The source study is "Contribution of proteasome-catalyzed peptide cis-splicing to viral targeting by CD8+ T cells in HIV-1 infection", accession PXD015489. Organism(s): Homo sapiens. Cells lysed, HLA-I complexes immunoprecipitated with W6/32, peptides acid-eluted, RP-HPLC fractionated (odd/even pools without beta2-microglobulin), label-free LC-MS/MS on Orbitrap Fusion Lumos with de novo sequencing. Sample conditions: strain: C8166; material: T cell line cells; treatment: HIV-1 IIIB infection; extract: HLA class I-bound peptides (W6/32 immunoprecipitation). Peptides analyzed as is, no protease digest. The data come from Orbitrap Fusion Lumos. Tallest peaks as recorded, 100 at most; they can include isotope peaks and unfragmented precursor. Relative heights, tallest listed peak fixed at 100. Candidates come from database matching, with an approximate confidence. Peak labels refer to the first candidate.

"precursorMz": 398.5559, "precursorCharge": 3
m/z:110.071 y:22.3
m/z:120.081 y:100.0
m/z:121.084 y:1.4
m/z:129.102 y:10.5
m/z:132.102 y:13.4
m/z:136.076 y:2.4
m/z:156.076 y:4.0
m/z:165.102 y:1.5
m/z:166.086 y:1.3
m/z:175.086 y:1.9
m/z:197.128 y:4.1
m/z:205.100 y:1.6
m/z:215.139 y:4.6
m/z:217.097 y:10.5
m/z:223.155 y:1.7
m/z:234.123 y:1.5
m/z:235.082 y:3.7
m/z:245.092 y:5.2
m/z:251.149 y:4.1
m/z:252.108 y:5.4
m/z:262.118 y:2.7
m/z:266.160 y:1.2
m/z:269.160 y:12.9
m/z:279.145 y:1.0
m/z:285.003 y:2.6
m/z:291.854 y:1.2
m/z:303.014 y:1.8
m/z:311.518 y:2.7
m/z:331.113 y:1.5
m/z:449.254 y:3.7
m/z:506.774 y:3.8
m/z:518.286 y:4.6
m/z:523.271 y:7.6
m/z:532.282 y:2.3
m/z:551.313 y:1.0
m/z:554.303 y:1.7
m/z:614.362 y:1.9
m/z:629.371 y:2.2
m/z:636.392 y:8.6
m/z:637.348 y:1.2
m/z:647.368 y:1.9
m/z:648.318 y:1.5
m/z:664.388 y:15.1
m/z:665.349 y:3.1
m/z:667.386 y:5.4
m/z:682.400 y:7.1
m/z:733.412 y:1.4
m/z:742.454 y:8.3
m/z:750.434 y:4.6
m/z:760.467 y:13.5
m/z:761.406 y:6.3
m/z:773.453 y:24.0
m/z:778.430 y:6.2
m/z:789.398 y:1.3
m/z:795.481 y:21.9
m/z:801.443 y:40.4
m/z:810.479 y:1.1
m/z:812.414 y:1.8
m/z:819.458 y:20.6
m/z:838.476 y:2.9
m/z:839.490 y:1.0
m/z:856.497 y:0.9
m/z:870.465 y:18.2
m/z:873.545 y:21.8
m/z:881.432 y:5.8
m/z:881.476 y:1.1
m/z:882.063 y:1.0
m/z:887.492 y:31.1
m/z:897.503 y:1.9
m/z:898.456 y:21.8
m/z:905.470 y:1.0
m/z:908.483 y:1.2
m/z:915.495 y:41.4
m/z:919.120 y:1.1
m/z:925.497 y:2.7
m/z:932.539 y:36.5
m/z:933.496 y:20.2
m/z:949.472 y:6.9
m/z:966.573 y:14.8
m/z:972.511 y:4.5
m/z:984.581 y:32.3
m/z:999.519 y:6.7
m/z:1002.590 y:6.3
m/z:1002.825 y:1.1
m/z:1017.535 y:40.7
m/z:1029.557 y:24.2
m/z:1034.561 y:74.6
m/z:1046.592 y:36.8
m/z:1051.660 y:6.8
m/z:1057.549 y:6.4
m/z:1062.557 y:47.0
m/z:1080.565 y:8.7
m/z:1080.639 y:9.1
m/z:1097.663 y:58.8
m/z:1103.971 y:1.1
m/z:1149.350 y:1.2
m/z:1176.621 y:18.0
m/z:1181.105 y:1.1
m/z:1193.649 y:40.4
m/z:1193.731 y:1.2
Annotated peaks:
132.102: y1+
269.160: y2+
667.386: y5+
795.481: y6+
932.539: y7+
311.518: y7+++
1046.592: y8+
262.118: b2+
812.414: b6+
925.497: b7+
1062.557: b8+
251.149: y2-H2O+
1029.557: y8-NH3+
245.092: b2-NH3+
523.271: b8-NH3++
234.123: a2+
897.503: a7+
1034.561: a8+
1193.649: p+
110.071: immonium H
120.081: immonium F
121.084: immonium F M+1
ID: FNHKREIHL (99%)
PTMs: none; Mass error: -0.5 ppm; Explained intensity: 42%; Cleavages seen: 7 of 8; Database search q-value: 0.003; Protein: Cleavage and polyadenylation specificity factor subunit 2 (CPSF2, Q9P2I0); Position in protein: 176-184; Protein's organism: Homo sapiens; Measured neutral mass: 1192.646 Da